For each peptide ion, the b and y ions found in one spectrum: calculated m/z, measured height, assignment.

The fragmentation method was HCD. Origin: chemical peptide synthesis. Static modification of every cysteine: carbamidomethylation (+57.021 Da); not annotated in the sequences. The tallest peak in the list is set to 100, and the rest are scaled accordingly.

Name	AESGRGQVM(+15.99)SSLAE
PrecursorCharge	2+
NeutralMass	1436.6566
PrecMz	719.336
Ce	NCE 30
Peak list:
148.060;41 = y1
201.087;36 = b2
219.098;100 = y2
288.119;5 = b3
332.182;17 = y3
393.199;12 = b8^2+
419.214;5 = y4
466.716;76 = b9^2+
501.242;48 = b5
510.232;33 = b10^2+
553.748;39 = b11^2+
558.263;5 = b6
610.290;21 = b12^2+
645.809;13 = b13^2+
653.281;5 = y6
686.322;30 = b7
785.390;58 = b8
932.425;51 = b9
1019.457;20 = b10
1106.490;60 = b11
1150.552;3 = y11
1219.574;46 = b12
1237.584;9 = y12
1290.611;6 = b13
$$$$

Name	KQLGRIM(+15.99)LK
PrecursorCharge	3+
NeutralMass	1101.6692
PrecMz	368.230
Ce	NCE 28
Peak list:
147.113;42 = y1
257.161;4 = b2
260.197;14 = y2
292.187;3 = b5^2+
348.729;6 = b6^2+
367.223;15 = y6^2+
370.245;3 = b3
407.232;6 = y3
422.247;15 = b7^2+
423.765;76 = y7^2+
427.266;1 = b4
478.789;58 = b8^2+
487.794;100 = y8^2+
520.316;5 = y4
733.439;15 = y6
843.487;1 = b7
846.523;9 = y7
$$$$

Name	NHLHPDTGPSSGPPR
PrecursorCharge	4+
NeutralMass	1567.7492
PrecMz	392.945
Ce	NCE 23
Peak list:
175.119;7 = y1
185.116;18 = y3^2+
213.627;7 = y4^2+
251.630;2 = b4^2+
252.109;8 = b2
257.143;6 = y5^2+
272.172;29 = y2
357.670;3 = b6^2+
365.193;5 = b3
369.224;51 = y3
408.193;4 = b7^2+
426.246;43 = y4
436.704;100 = b8^2+
485.230;8 = b9^2+
485.733;2 = y10^2+
502.252;16 = b4
513.278;26 = y5
528.747;11 = b10^2+
600.310;8 = y6
600.773;1 = b12^2+
714.332;1 = b6
872.401;6 = b8
$$$$